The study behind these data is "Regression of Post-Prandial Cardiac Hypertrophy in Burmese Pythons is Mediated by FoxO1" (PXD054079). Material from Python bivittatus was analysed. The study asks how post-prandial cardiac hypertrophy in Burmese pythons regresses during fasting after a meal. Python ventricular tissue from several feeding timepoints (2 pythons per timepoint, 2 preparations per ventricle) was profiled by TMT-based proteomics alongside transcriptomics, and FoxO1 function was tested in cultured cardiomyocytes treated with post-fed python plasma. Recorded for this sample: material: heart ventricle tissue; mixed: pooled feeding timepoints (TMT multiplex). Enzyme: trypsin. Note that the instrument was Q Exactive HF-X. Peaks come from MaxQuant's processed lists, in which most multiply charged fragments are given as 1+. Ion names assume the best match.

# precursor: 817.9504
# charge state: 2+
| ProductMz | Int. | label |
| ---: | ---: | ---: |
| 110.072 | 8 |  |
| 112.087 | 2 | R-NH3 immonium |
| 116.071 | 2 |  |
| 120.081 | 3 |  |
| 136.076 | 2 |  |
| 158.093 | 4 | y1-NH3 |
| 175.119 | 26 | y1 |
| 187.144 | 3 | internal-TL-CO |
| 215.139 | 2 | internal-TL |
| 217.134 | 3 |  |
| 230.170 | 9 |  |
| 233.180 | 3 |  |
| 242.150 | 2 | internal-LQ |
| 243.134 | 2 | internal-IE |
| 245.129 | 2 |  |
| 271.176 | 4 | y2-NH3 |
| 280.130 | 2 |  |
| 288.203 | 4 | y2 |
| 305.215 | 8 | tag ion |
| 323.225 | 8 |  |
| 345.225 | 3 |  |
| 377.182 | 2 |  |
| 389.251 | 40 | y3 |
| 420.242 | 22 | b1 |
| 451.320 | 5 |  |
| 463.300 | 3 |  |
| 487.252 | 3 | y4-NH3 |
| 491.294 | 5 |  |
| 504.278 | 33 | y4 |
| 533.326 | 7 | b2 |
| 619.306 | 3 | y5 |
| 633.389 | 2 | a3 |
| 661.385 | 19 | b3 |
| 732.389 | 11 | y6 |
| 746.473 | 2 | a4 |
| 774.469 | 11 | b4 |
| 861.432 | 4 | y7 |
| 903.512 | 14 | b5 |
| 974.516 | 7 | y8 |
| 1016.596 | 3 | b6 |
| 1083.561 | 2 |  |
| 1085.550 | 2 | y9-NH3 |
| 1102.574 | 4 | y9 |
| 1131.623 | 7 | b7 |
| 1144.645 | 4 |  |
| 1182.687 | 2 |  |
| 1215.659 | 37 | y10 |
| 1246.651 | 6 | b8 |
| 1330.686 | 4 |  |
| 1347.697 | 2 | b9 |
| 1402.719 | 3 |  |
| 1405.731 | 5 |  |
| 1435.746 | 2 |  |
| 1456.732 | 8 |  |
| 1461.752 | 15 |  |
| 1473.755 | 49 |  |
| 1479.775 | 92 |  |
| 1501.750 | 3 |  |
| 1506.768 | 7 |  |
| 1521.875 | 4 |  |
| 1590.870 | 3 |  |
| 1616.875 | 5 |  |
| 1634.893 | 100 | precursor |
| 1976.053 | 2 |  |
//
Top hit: [+304.2071]-DLQIELDDTLR
Estimated confidence: 99%
Elemental formula: C64[13C]7H120N16[15N]2O25
Monoisotopic mass: 1633.8848 Da
Mass error: +0.9 ppm
Cleavages seen: 10 of 10
Source protein: Myosin-7B isoform X2 (MYH7B, A0A9F2N8N5)
Position in protein: 1660-1670
Protein's organism: Python bivittatus
Residues whose order the peaks leave open: none